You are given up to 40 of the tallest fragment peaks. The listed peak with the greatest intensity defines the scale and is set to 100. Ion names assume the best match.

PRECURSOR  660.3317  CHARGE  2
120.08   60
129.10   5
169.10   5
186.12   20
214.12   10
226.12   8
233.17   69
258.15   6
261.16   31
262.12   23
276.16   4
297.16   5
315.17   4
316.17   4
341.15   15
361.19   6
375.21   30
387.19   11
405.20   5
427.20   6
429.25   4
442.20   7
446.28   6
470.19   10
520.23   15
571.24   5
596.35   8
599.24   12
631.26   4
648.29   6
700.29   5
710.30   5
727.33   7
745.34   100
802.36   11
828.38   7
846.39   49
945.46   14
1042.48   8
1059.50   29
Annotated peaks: 276.16 = y_2 | 405.20 = y_3 | 520.23 = y_4 | 648.29 = y_5 | 745.34 = y_6 | 846.39 = y_7 | 945.46 = y_8 | 1059.50 = y_9 | 261.16 = b_2 | 375.21 = b_3 | 129.10 = y_1-H2O | 258.15 = y_2-H2O | 387.19 = y_3-H2O | 631.26 = y_5-NH3 | 727.33 = y_6-H2O | 828.38 = y_7-H2O | 1042.48 = y_9-NH3 | 233.17 = a_2 | 186.12 = internal NV-CO | 214.12 = internal NV | 226.12 = internal PQ | 262.12 = internal FN | 297.16 = internal NVT-H2O | 315.17 = internal NVT | 341.15 = internal PQD | 361.19 = internal FNV | 442.20 = internal TPQD | 470.19 = internal PQDE | 599.24 = internal PQDEQ(+0.98) | 120.08 = Imm-F
Candidates, best first: {"LFNVTPQDEQ(+0.98)K": "99%"}
Modified residues: deamidation on Q10
Calculated monoisotopic mass: 1318.6405 Da
Precursor error: +6.3 ppm
Share of listed intensity explained: 91%
Organism: Homo sapiens
Neutral mass: 1318.649 Da
Residues the ladder does not order: L1-F2, Q10-K11

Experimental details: organism=Homo sapiens. Digest: trypsin. Fragmentation | HCD.